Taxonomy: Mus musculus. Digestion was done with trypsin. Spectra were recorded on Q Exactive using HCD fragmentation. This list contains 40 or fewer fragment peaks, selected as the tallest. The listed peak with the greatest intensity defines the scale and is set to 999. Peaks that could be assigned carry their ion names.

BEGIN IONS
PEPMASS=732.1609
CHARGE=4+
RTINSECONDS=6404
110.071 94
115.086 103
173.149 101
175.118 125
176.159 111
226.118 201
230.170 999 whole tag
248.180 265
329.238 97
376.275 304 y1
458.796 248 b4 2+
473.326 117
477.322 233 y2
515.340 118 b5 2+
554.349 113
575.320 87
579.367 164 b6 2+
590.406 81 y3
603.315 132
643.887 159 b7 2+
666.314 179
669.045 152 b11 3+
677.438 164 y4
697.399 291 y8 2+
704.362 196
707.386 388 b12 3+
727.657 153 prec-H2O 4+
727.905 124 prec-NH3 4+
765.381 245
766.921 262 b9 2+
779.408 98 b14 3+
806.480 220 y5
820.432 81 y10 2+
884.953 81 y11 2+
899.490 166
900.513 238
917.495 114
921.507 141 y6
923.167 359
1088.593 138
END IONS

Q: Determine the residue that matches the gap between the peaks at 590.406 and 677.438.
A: It works out to 87.032, which fits serine (S) (residue mass 87.032).

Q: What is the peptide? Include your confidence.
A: [TMT6plex]-SLK[TMT6plex]ELQEMDK[TMT6plex]DDESLTK[TMT6plex]
ID confidence: confident, 99%

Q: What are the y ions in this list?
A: y1, y2, y3, y4, y5, y6, y8, y10 and y11.

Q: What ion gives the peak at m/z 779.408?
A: The ion observed at m/z 779.408 is b14 3+. It represents the first 14 residues (SLKELQEMDKDDES), charge 3+.

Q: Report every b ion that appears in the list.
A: b4, b5, b6, b7, b9, b11, b12 and b14.